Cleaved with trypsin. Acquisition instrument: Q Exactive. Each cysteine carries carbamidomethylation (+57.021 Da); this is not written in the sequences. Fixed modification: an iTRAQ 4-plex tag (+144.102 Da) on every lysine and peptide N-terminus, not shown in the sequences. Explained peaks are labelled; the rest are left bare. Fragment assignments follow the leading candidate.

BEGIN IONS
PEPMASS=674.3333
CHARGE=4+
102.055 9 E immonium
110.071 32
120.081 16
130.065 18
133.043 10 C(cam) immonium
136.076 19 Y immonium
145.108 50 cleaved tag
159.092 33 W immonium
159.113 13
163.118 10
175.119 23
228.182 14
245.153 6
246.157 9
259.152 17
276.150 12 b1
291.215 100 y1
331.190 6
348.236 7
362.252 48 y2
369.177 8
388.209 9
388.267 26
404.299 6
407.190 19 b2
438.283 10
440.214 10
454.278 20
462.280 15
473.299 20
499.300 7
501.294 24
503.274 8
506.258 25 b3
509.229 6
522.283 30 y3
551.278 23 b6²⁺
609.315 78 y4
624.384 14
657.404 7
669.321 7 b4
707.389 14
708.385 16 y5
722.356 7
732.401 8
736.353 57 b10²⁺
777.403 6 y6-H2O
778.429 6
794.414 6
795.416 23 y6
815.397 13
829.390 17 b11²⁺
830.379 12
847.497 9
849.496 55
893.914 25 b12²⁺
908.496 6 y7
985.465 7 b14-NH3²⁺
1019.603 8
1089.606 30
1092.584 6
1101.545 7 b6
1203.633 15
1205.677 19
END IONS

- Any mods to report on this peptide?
  No, none.

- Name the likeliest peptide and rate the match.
  MMVYCKPSGEWEISVSCAK (99%)

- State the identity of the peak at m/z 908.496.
  It is y7 at m/z 908.496: the last 7 residues (ISVSCAK), charge 1+.

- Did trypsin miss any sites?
  None.

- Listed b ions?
  b1, b2, b3, b4, b6, b10, b11 and b12.

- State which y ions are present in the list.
  y1, y2, y3, y4, y5, y6 and y7.